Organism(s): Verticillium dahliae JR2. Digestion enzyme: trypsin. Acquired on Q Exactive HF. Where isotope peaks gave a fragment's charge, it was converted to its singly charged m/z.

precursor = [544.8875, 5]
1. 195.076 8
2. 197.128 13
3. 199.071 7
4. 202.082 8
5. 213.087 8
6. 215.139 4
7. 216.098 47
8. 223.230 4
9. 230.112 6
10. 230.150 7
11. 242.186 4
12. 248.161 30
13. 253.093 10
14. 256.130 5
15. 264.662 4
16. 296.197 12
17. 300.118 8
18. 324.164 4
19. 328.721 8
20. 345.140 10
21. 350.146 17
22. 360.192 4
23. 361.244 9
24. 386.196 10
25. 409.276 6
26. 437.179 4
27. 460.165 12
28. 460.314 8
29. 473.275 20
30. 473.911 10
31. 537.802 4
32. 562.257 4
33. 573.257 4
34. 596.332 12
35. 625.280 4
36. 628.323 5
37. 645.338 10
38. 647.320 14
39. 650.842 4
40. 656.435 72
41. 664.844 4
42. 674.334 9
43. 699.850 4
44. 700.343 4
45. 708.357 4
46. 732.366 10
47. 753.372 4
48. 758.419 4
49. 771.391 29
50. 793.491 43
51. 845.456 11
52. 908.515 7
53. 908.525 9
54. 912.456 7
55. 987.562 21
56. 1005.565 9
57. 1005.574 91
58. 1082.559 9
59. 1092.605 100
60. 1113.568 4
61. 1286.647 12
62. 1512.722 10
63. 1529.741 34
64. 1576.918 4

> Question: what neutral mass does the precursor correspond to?
2719.401 Da, the result of (m/z minus 1.00728) times 5.

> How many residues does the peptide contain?
Length: 25 residues.

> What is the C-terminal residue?
Residue: lysine (K).

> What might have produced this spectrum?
{"SQEDLKDKLEAASNVSPDHPVVITK": 0.99}

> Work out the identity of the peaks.
internal PV 197.128; b2-NH3 199.071; internal SN 202.082; internal PD 213.087; internal IT 215.139; b2 216.098; internal AAS 230.112; y2-H2O 230.150; internal LK 242.186; y2 248.161; internal DH 253.093; internal PVV 296.197; internal SPD 300.118; y6 2+ 328.721; b3 345.140; internal PDH 350.146; y3 361.244; internal SPDH 437.179; b4 460.165; y4 460.314; y10-H2O 2+ 537.802; b5 573.257; y11 2+ 596.332; internal PDHPVV 645.338; y6 656.435; b12 2+ 664.844; b13-NH3 2+ 699.850; b13 2+ 708.357; y7 793.491; y8 908.525; y9-H2O 987.562; y9 1005.574; y10 1092.605; b14-NH3 1512.722; b14 1529.741

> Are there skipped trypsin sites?
2, on the C-terminal side of K6 and K8.

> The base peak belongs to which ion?
mz=1092.605; ion=y10; description=the last 10 residues (SPDHPVVITK), charge 1+

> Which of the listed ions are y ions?
y2, y3, y4, y6, y7, y8, y9, y10 and y11.